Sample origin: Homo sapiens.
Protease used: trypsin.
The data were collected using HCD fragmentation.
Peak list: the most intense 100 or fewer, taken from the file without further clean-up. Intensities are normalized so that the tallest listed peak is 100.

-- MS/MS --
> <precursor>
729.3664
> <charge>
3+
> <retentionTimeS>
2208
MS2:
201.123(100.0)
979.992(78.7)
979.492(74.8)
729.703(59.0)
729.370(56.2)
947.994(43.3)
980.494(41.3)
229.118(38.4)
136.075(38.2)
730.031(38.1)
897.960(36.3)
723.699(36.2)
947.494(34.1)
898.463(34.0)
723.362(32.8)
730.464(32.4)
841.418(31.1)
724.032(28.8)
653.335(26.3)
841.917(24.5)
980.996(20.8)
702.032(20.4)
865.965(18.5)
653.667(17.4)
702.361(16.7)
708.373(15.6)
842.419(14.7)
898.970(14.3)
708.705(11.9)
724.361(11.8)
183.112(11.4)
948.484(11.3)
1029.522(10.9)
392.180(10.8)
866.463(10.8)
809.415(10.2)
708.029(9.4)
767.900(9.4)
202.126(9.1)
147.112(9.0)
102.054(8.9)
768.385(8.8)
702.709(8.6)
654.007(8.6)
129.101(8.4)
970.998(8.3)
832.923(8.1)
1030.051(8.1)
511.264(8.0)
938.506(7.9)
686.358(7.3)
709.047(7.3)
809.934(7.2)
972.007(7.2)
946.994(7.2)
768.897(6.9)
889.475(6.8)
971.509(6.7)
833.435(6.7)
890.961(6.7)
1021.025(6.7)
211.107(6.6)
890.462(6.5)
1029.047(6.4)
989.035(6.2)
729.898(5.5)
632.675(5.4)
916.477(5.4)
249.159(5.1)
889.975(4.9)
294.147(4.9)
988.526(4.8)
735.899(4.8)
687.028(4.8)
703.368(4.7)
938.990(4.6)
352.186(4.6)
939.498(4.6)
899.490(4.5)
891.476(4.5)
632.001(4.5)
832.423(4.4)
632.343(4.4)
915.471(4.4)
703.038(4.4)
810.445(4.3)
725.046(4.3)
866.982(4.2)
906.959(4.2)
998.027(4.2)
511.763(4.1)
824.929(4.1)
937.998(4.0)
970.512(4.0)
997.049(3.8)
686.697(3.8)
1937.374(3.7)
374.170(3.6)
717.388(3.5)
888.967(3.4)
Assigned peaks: 147.112 y1 +K; 294.147 y2 +M[Oxidation]; 511.264 y8^2; 841.418 y13^2; 897.960 y14^2 +L; 979.492 y15^2 +Y; 653.335 y15^3; 229.118 b2 +EV; 392.180 b3 +Y; 129.101 y1-H2O; 916.477 y7-H2O; 809.415 y13-CH4SO^2; 832.423 y13-H2O^2; 865.965 y14-CH4SO^2; 888.967 y14-H2O^2; 947.494 y15-CH4SO^2; 211.107 b2-H2O; 374.170 b3-H2O; 102.054 a1; 201.123 a2; 708.029 precursor-CH4SO^3; 723.362 precursor-H2O^3; 729.370 precursor^3; 136.075 immonium Y; 202.126 a2 M+1; 511.763 y8^2 M+1; 653.667 y15^3 M+1; 654.007 y15^3 M+2; 723.699 precursor-H2O^3 M+1; 724.032 precursor-H2O^3 M+2; 724.361 precursor-H2O^3 M+3; 729.703 precursor^3 M+1; 730.031 precursor^3 M+2; 832.923 y13-H2O^2 M+1; 841.917 y13^2 M+1; 842.419 y13^2 M+2; 866.463 y14-CH4SO^2 M+1; 889.475 y14-H2O^2 M+1; 889.975 y14-H2O^2 M+2; 898.463 y14^2 M+1; 898.970 y14^2 M+2; 947.994 y15-CH4SO^2 M+1; 979.992 y15^2 M+1; 980.494 y15^2 M+2; 980.996 y15^2 M+3
Candidate sequences:
* EVYLFERIDSQNREIM[Oxidation]K - 0.99
PTMs: oxidation on M16
Chemical formula: C95H152N26O31S
Calculated mass: 2185.0838 Da
Error: -2.9 ppm
Explained intensity: 74%
Backbone bonds with an ion: 6 of 16
From protein: Vacuolar protein sorting-associated protein 45 (VPS45, Q9NRW7)